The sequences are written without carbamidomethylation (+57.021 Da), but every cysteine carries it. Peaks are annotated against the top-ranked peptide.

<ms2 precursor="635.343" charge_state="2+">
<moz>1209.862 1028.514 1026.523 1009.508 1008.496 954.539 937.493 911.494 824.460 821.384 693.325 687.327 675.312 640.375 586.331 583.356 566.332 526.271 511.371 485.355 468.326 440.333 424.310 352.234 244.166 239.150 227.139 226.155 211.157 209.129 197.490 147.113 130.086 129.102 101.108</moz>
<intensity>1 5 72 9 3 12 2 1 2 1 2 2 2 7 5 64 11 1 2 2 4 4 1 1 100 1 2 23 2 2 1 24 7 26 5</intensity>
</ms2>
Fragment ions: {"244.166": "y2", "1026.523": "b10", "583.356": "b5", "129.102": "y1-H2O", "147.113": "y1", "226.155": "y2-H2O", "566.332": "b5-NH3", "1009.508": "b10-NH3", "640.375": "b6", "130.086": "y1-NH3", "101.108": "Imm-K", "440.333": "a4", "468.326": "b4", "1008.496": "b10-H2O", "687.327": "y7", "227.139": "y2-NH3", "824.460": "b8", "911.494": "b9", "352.234": "b3-NH3", "239.150": "b2-NH3"}
Best match: RVLVDGPSSDPK, probability 99%
Bond coverage: 7 of 11
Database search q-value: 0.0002
Protein: Ribosomal protein L14 (NCU00634, Q7SI18)
Organism: Neurospora crassa

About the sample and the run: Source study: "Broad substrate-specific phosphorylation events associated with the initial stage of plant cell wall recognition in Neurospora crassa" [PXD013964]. Species: Neurospora crassa. Conditions of this sample: strain: FGSC 2489; genotype: wild type; medium: Vogel's salts, pre-grown on 2% sucrose; treatment: D-galacturonic acid + L-rhamnose; dose: 1 mM each; time: 2 minute. For digestion, trypsin was used. Data acquired on Q Exactive.